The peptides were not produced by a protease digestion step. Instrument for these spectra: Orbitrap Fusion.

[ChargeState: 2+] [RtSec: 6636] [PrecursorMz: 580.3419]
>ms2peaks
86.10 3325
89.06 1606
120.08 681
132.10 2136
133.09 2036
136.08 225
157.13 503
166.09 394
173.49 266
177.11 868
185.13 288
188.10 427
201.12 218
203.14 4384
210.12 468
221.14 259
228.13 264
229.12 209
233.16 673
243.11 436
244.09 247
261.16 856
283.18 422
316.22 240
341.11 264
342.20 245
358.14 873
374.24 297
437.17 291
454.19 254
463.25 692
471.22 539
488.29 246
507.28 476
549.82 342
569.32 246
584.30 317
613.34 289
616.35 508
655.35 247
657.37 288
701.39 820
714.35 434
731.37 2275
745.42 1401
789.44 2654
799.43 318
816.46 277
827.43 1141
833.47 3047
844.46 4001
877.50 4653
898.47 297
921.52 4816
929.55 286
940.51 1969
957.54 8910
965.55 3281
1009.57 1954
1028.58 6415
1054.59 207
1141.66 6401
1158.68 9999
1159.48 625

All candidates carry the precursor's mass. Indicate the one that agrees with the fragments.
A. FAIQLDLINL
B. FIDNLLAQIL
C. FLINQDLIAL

C, sequence FLINQDLIAL.

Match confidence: very strong, 99%
What each peak is: y1 at 132.10; y2 at 203.14; y3 at 316.22; b2 at 261.16; b3 at 374.24; b4 at 488.29; b5 at 616.35; b6 at 731.37; b7 at 844.46; b8 at 957.54; b9 at 1028.58; y2-H2O at 185.13; b6-NH3 at 714.35; b7-NH3 at 827.43; b8-NH3 at 940.51; a2 at 233.16; a7 at 816.46; a8 at 929.55; internal DL-CO at 201.12; internal IN at 228.13; internal DL at 229.12; internal NQ at 243.11; internal QD at 244.09; internal DLI at 342.20; internal NQD at 358.14; internal INQD at 471.22; imm. L/I at 86.10; imm. F at 120.08